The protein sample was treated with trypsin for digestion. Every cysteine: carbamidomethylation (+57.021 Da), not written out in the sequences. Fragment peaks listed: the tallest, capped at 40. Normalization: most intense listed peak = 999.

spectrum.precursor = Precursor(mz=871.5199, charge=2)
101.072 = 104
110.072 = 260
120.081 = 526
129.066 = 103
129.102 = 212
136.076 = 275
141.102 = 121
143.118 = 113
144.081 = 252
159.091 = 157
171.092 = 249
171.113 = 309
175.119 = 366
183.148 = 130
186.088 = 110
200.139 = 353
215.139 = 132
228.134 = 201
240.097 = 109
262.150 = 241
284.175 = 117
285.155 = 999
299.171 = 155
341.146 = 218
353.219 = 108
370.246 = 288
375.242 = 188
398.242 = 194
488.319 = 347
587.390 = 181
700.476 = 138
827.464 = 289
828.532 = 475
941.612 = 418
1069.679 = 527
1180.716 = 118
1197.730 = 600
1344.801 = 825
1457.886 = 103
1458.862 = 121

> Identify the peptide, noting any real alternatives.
{"VANIFQQIQLVLLSR": "99%"}

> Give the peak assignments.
{"Q immonium": 101.07, "F immonium": 120.08, "a2": 143.12, "b2": 171.11, "y1": 175.12, "internal AN": 186.09, "internal NI-CO": 200.14, "internal NI": 228.13, "y2": 262.15, "b3": 285.16, "internal ANI": 299.17, "a4": 370.25, "y3": 375.24, "b4": 398.24, "y4": 488.32, "y5": 587.39, "y6": 700.48, "y7": 828.53, "y8": 941.61, "y9": 1069.68, "y10-NH3": 1180.72, "y10": 1197.73, "y11": 1344.80, "y12": 1457.89}

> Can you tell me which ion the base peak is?
The m/z 285.155 peak is b3, meaning the first 3 residues (VAN), charge 1+.

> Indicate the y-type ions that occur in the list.
y1, y2, y3, y4, y5, y6, y7, y8, y9, y10, y11 and y12.